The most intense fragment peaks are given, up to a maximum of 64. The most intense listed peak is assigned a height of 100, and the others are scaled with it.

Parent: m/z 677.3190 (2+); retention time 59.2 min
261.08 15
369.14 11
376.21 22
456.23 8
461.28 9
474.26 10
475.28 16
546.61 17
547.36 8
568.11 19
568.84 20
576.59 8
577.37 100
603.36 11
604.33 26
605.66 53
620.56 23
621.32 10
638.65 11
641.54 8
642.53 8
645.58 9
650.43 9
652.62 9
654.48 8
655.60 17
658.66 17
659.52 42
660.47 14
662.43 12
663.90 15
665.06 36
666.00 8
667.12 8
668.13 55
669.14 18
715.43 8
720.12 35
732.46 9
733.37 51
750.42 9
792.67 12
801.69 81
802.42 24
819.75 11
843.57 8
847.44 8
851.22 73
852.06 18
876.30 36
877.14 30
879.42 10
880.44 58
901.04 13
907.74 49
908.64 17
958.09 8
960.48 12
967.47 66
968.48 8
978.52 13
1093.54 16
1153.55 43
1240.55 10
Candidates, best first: {"LSWSFEEVDNK": "99%"}
Modifications: none | Theoretical neutral mass: 1352.6248 Da | Precursor mass error: -1.0 ppm | Protein match: Glutamate dehydrogenase (SAMN02745229_00606, A0A1M5TS11) | Protein's organism: Butyrivibrio fibrisolvens
Ions assigned: 261.08 y2, 376.21 y3, 475.28 y4, 604.33 y5, 733.37 y6, 880.44 y7, 967.47 y8, 1153.55 y9, 577.37 y9^2, 1240.55 y10, 474.26 b4, 750.42 b6, 879.42 b7, 978.52 b8, 1093.54 b9, 369.14 b3-H2O, 456.23 b4-H2O, 603.36 b5-H2O, 960.48 b8-H2O, 668.13 precursor-H2O^2, 968.48 y8 isotope

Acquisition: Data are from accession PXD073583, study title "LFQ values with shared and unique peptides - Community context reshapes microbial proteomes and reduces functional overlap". The sample: medium: YCFA medium. Protein cleavage by trypsin. The peptide ions were fragmented by CID. Fragments were measured at unit resolution, so match them within 0.5 m/z.